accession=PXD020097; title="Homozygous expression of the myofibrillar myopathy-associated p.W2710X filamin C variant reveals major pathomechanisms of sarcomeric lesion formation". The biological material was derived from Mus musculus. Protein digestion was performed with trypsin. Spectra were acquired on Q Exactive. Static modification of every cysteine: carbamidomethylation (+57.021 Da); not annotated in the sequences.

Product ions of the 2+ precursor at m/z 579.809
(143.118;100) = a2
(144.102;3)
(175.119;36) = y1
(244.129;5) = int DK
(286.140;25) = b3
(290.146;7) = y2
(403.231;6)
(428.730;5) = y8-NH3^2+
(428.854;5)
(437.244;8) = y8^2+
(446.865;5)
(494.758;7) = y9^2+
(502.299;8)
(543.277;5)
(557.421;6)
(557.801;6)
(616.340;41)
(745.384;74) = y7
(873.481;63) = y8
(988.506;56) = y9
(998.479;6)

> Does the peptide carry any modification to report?
No.

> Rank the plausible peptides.
IGDKPSSIADR, 99%

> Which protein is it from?
Sorting and assembly machinery component 50 homolog (Samm50, Q8BGH2), residues 326 to 336.